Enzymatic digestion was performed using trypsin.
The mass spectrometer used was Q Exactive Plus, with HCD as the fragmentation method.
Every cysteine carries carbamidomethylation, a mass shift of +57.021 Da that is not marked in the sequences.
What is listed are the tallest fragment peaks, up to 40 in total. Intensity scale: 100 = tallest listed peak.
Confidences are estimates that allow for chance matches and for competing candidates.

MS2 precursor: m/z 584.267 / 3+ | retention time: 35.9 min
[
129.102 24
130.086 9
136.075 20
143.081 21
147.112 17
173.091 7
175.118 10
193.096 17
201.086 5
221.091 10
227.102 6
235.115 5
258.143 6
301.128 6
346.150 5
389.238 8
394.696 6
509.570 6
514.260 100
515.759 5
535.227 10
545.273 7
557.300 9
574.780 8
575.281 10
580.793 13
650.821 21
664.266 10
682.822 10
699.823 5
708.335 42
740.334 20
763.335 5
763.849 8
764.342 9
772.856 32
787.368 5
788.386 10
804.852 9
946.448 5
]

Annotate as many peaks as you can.
708.335 [y13-CH4SO^2], 772.856 [y14-CH4SO^2], 143.081 [b2], 650.821 [y12-CH4SO^2], 740.334 [y13^2], 580.793 [y10^2], 175.118 [y1], 682.822 [y12^2], 664.266 [y5], 535.227 [y4], 804.852 [y14^2], 545.273 [y9^2], 763.335 [y6]

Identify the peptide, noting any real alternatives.
AAEN[+0.9840]GM[+15.9949]AARVVEACER, probability 99%